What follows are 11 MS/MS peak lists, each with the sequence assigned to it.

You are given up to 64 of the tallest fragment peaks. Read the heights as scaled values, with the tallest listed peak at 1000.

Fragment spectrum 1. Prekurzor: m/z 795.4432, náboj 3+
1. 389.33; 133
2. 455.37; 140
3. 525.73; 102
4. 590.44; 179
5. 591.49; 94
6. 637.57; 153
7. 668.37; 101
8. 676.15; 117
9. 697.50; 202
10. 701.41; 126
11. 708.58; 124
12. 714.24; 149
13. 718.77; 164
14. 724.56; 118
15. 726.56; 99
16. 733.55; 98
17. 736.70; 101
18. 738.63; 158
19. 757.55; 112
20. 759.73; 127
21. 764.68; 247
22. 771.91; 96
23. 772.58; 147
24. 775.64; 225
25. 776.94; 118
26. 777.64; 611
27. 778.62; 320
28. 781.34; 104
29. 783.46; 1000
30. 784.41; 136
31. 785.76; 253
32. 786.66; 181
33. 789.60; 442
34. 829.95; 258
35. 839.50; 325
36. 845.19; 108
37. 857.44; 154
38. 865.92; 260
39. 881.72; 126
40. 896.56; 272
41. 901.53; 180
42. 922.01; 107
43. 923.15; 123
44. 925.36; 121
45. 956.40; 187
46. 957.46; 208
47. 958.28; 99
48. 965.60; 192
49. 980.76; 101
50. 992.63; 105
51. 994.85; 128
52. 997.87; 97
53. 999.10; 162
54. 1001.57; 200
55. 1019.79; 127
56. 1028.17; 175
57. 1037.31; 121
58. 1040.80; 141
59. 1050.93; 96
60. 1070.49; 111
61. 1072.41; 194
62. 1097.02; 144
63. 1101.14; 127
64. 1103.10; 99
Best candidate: GLAAAASIAAVTAVVDTLAQNSTLR
Conf.: 0.90
Mods: none | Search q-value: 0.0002 | Measured neutral mass: 2383.308 Da
Fragment ions: y(3) (389.33), b(6) (455.37), y(5) (590.44), b(9) (726.56), y(7) (789.60), y(17)(2+) (865.92), b(11) (896.56), y(19)(2+) (965.60), y(22)(2+) (1072.41)

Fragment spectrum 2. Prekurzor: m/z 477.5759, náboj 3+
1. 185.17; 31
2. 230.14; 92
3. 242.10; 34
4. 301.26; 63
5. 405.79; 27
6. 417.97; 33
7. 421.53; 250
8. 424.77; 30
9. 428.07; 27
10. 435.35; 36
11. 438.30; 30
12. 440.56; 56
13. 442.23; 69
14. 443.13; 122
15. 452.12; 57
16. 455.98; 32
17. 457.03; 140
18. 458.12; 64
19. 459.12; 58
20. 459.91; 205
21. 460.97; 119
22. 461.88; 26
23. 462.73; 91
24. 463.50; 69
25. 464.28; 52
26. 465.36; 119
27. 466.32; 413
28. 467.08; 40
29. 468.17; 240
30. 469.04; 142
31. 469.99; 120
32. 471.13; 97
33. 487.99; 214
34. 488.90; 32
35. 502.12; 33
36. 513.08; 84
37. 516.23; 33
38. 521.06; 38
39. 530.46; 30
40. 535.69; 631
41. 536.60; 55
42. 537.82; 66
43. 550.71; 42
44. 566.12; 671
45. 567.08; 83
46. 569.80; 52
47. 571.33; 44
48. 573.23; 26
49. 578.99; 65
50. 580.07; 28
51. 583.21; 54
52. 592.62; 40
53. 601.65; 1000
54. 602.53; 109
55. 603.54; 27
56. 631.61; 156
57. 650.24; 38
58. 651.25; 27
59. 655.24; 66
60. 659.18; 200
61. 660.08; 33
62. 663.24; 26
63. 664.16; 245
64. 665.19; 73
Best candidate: NDAGVVSASKPEEK
Conf.: 0.85
Mods: none | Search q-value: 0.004 | Measured neutral mass: 1429.706 Da
Fragment ions: b(2) (230.14), b(3) (301.26), b(10)(2+) (465.36), y(9)(2+) (487.99), y(11)(2+) (566.12), y(12)(2+) (601.65), y(13)(2+) (659.18)

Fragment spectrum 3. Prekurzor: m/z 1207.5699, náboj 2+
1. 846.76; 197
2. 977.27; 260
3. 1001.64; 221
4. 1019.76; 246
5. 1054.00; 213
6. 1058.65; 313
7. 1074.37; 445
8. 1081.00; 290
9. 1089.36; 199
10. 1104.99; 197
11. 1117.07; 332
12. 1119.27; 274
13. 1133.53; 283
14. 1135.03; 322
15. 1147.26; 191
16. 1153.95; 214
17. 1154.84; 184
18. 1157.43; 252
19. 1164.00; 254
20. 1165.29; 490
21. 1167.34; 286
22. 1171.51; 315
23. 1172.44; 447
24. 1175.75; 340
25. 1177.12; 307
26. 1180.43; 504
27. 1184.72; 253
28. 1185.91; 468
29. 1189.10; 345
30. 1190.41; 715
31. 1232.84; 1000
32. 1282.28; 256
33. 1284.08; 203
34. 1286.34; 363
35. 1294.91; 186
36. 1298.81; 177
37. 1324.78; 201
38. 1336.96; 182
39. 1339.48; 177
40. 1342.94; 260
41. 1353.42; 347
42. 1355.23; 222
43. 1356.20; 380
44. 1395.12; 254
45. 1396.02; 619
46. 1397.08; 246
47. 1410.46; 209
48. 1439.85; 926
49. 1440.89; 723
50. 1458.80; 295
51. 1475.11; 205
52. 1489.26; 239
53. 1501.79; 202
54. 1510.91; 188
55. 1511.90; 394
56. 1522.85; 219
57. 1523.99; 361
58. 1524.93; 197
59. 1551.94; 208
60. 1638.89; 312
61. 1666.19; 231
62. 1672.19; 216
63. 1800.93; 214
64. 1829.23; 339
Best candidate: TDAAQVYNGVYGPWSIDSTDVR
Conf.: 0.90
Mods: none | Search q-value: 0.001 | Measured neutral mass: 2413.125 Da
Fragment ions: b(8)-NH3 (846.76), b(10)-H2O (1001.64), b(10) (1019.76), y(21)(2+) (1157.43), y(10) (1175.75), y(11) (1232.84), b(13) (1336.96), y(12) (1396.02), y(12) iso1 (1397.08), b(14) (1522.85), y(14) (1551.94), y(15) (1666.19), y(16) (1829.23)

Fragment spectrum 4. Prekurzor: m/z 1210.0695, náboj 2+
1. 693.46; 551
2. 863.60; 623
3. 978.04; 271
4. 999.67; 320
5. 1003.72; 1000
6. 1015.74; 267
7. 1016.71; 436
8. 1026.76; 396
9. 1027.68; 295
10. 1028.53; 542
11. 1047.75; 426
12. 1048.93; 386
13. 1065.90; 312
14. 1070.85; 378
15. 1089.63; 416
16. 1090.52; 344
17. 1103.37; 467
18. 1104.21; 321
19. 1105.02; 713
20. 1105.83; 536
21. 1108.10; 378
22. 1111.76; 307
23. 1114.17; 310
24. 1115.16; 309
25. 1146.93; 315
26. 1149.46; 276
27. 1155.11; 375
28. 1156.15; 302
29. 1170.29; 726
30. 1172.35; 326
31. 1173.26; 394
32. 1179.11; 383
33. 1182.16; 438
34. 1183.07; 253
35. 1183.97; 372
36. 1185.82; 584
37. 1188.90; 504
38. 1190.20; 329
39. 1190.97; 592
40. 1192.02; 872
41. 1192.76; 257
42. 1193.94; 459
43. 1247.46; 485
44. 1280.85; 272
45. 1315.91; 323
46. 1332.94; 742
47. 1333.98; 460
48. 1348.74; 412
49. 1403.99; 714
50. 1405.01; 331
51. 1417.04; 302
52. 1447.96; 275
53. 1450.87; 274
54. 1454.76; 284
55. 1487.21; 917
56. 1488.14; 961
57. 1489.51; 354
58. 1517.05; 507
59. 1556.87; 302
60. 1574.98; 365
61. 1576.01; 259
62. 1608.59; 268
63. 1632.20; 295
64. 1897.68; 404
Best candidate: TNWADEADLADLGALGISDGAESK
Conf.: 0.90
Mods: none | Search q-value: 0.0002 | Measured neutral mass: 2418.124 Da
Fragment ions: y(7) (693.46), y(9) (863.60), b(9)-NH3 (999.67), b(9) (1016.71), y(11) (1047.75), b(12) (1315.91), y(14) (1332.94), y(14) iso1 (1333.98), y(15) (1403.99), y(15) iso1 (1405.01), y(16) (1517.05), b(15) (1556.87), y(17) (1632.20)

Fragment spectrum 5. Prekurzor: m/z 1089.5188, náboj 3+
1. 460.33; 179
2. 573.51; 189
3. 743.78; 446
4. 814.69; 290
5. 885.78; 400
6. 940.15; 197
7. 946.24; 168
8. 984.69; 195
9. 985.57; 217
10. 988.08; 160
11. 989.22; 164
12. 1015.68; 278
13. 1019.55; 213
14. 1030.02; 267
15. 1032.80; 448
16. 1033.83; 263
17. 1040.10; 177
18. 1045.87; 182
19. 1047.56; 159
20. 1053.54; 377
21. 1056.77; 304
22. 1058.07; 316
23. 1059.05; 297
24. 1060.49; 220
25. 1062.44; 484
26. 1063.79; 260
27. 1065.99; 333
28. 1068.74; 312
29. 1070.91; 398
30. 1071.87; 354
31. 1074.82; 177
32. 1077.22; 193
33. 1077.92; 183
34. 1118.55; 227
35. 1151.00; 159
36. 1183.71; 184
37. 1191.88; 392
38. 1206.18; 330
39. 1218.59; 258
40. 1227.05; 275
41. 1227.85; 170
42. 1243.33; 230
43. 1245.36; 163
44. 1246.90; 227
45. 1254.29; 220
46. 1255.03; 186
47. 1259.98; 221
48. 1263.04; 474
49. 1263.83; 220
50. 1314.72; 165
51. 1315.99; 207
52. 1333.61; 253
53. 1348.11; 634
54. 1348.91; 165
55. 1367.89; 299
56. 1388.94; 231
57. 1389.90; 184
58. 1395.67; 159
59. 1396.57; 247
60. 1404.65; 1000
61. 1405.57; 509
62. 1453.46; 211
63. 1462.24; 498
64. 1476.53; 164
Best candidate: VLADDNFNHGYNAATGAFENLM[Oxidation]AAGIIDPTK
Conf.: 0.90
Mods: oxidation on M22 | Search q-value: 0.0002 | Measured neutral mass: 3265.535 Da
Fragment ions: y(4) (460.33), y(5) (573.51), y(7) (743.78), y(8) (814.69), y(9) (885.78), b(18)(2+) (940.15), y(10)-NH3 (1015.68), y(10) (1032.80), y(10) iso1 (1033.83), y(30)(3+) (1056.77), b(22)(2+) (1191.88), y(24)(2+) or b(11) (1246.90), y(12) (1259.98), b(24)(2+) (1263.04), b(26)(2+) (1348.11), y(13) (1388.94), y(13) iso1 (1389.90), b(27)(2+) (1404.65)

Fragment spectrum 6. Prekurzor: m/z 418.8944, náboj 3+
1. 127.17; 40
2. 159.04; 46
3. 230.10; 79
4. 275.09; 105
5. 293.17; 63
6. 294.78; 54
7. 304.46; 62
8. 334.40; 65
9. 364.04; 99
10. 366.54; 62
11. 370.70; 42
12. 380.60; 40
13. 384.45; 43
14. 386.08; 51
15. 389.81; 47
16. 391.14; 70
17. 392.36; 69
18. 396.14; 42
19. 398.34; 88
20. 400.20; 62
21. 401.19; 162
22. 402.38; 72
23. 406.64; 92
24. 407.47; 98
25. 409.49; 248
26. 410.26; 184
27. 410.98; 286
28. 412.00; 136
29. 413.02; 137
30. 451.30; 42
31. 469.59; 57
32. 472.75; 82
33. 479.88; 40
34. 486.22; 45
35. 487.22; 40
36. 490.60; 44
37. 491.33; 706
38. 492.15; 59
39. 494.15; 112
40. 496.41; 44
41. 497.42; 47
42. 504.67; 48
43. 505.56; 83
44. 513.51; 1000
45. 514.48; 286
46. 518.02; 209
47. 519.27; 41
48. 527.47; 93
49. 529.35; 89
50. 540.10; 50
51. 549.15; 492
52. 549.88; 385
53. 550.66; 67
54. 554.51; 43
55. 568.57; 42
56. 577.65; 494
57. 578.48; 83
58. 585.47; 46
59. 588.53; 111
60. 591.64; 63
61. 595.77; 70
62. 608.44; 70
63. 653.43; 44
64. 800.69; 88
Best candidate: TGAPKPDPSVASK
Conf.: 0.95
Mods: none | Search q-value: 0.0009 | Measured neutral mass: 1253.661 Da
Fragment ions: y(6)(2+) (294.78), b(7)(2+) (334.40), y(8)(2+) (401.19), p-H2O(3+) (413.02), y(5) (491.33), y(5) iso1 (492.15), y(10)(2+) (513.51), y(11)(2+) (549.15), y(12)(2+) (577.65), y(6) (588.53), y(8) (800.69)

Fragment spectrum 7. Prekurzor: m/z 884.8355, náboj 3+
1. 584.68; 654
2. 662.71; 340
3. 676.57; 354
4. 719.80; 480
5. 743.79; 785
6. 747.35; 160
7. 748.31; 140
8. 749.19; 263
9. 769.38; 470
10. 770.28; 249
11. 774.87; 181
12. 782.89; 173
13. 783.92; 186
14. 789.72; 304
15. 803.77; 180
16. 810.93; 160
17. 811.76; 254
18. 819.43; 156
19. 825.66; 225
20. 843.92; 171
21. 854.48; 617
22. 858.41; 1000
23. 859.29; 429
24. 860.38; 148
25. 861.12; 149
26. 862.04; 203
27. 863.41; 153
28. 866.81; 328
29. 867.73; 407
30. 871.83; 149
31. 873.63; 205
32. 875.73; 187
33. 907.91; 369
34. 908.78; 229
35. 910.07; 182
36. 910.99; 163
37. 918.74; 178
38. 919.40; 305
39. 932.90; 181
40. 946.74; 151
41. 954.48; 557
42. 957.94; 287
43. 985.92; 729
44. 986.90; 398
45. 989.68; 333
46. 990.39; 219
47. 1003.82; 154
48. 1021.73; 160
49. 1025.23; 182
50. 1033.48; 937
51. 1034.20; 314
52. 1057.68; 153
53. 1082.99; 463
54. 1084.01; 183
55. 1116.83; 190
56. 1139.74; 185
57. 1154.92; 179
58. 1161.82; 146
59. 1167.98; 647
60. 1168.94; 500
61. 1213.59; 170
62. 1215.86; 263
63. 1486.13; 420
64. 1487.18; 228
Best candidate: DIFLVSAAEGLVNRPPALLGPFVTR
Conf.: 0.99
Mods: none | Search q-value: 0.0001 | Measured neutral mass: 2651.485 Da
Fragment ions: y(11)(2+) (584.68), y(12)(2+) (662.71), y(6) (676.57), y(13)(2+) (719.80), b(14)(2+) (743.79), y(14)(2+) (769.38), y(7) (789.72), y(15)(2+) (825.66), y(16)(2+) (854.48), y(17)(2+) or a(9) (918.74), b(18)(2+) (932.90), b(9) (946.74), y(18)(2+) (954.48), b(10) (1003.82), y(20)(2+) (1033.48), y(21)(2+) (1082.99), b(11) (1116.83), y(11) (1167.98), y(11) iso1 (1168.94), b(12) (1215.86), b(14) (1486.13), b(14) iso1 (1487.18)

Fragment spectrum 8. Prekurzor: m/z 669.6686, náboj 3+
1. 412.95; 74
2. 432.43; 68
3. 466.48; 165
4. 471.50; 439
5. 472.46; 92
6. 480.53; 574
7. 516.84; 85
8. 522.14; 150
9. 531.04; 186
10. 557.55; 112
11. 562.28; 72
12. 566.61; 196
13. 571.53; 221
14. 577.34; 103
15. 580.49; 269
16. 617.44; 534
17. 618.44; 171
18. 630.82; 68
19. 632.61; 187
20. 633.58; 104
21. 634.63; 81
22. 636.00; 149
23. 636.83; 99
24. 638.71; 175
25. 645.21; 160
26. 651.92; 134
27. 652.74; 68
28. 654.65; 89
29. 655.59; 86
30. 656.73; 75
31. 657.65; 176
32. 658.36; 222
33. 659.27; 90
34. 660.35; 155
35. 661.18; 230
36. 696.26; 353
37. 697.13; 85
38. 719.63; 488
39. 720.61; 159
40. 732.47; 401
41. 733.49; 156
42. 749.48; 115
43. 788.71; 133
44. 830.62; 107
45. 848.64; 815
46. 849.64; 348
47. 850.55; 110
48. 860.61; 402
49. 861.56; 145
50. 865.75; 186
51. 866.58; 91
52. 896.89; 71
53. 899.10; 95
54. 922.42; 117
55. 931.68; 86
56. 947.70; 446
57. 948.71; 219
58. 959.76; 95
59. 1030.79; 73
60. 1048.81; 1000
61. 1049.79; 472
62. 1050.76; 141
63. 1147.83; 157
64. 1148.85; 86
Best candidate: RDETDDKVTVESAEATLK
Conf.: 0.99
Mods: none | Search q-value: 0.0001 | Measured neutral mass: 2005.984 Da
Fragment ions: y(4) (432.43), b(8)(2+) (480.53), b(9)-H2O(2+) (522.14), b(9)(2+) (531.04), b(10)-H2O(2+) (571.53), b(10)(2+) (580.49), b(5) (617.44), b(5) iso1 (618.44), y(6) (632.61), b(11)-H2O(2+) (636.00), y(12)(2+) (638.71), b(11)(2+) (645.21), y(13)(2+) (696.26), y(7) (719.63), y(7) iso1 (720.61), b(6) (732.47), b(6) iso1 (733.49), b(14)(2+) (788.71), y(8)-H2O (830.62), y(8) (848.64), y(8) iso1 (849.64), b(7) (860.61), b(7) iso1 (861.56), b(16)-H2O(2+) (865.75), y(9) (947.70), y(9) iso1 (948.71), b(8) (959.76), y(10)-H2O (1030.79), y(10) (1048.81), y(10) iso1 (1049.79), y(11) (1147.83), y(11) iso1 (1148.85)

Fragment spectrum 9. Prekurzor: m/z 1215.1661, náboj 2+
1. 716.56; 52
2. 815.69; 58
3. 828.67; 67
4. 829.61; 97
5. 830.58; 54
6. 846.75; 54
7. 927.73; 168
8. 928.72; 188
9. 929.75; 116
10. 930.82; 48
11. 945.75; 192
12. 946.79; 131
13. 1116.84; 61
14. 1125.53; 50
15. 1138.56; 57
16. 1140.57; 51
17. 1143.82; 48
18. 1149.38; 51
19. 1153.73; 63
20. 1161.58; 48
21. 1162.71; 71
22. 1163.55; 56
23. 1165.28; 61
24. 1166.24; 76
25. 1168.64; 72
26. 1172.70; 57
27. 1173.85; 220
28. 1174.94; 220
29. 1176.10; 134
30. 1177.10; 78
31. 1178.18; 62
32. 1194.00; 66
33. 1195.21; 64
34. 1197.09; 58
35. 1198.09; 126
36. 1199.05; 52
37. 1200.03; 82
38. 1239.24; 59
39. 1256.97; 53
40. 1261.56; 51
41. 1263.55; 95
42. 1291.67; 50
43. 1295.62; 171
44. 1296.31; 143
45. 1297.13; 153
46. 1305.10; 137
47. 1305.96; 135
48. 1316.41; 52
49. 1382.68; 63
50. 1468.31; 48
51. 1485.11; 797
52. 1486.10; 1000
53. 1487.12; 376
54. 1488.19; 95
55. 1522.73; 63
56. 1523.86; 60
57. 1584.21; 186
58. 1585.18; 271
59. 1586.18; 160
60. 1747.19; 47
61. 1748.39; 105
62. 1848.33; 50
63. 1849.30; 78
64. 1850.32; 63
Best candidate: VLNAALTYVPTLGWTEAAIAAGAR
Conf.: 0.90
Mods: none | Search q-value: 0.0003 | Measured neutral mass: 2428.318 Da
Fragment ions: b(8)-H2O (828.67), y(9) or b(8)-NH3 (829.61), b(8) (846.75), b(9)-H2O (927.73), b(9)-NH3 (928.72), b(9)-NH3 iso1 (929.75), b(9) (945.75), b(9) iso1 (946.79), y(11) (1116.84), b(11) (1143.82), y(12) (1173.85), b(12) (1256.97), y(15) (1485.11), y(16) (1584.21), y(17) (1747.19)

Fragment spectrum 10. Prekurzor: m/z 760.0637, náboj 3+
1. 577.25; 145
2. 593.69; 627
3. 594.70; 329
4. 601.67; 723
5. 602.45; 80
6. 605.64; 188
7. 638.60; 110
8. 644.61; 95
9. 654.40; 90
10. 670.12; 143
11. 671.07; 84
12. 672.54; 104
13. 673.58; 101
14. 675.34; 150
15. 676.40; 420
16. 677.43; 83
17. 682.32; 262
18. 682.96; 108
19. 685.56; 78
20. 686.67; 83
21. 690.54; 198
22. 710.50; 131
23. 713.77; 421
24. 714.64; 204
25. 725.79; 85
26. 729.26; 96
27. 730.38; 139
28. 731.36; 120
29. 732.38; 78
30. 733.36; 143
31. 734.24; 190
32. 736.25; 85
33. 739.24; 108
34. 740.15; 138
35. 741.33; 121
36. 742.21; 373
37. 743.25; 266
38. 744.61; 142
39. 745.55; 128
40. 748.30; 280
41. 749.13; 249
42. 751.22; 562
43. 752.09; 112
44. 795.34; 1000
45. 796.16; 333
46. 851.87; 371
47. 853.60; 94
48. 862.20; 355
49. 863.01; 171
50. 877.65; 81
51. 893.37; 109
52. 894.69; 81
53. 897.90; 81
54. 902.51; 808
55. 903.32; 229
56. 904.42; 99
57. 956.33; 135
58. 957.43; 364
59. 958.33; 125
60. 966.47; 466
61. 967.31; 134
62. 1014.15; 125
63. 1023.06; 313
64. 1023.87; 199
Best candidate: AYLQTLYSEGPGNAKPDNVLK
Conf.: 0.90
Mods: none | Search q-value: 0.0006 | Measured neutral mass: 2277.169 Da
Fragment ions: b(5) (577.25), y(17)(3+) (601.67), y(12)(2+) (605.64), y(13)(2+) (670.12), y(6) (685.56), y(14)(2+) (713.77), b(14)(2+) (733.36), y(15)(2+) (795.34), y(16)(2+) (851.87), y(18)(2+) (966.47)

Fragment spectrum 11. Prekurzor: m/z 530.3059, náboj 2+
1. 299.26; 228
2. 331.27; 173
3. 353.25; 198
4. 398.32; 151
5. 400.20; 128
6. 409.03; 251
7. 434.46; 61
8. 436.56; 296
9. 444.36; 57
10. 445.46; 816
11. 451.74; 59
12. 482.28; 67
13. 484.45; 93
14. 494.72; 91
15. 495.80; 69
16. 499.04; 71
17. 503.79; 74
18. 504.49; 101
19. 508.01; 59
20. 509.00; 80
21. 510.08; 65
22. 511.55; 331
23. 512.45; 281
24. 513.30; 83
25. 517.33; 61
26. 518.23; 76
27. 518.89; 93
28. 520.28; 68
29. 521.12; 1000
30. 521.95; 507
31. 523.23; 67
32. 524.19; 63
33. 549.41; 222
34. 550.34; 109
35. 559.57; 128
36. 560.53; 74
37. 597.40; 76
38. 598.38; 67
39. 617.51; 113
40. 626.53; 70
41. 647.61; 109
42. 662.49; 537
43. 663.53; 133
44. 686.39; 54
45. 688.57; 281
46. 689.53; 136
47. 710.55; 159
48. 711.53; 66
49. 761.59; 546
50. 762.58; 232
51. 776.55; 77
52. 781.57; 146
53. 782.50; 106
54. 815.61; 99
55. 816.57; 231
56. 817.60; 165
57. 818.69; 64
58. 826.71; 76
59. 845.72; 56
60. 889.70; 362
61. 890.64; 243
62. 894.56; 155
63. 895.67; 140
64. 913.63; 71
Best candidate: AVQVIDSLSK
Conf.: 0.99
Mods: none | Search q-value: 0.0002 | Measured neutral mass: 1058.597 Da
Fragment ions: b(3) (299.26), b(4) (398.32), y(4) (434.46), y(8)(2+) (445.46), b(5) (511.55), p-H2O(2+) (521.12), y(5) (549.41), y(5) iso1 (550.34), b(6) (626.53), y(6) (662.49), y(6) iso1 (663.53), y(7) (761.59), y(7) iso1 (762.58), b(8) (826.71), y(8) (889.70), y(8) iso1 (890.64), b(9) (913.63)

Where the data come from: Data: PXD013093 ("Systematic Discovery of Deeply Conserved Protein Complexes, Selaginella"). The biological source of the sample is Selaginella moellendorffii. Co-fractionation mass spectrometry of a native protein extract from the spike moss Selaginella moellendorffii to discover conserved protein complexes. One extract from green tissue was separated by size exclusion chromatography and by a triple-column ion exchange series, and each fraction was analysed by LC-MS/MS. Digestion enzyme: trypsin. The instrument in this experiment was Orbitrap Fusion Lumos. Fragment masses are of low resolution, good to about 0.5 m/z.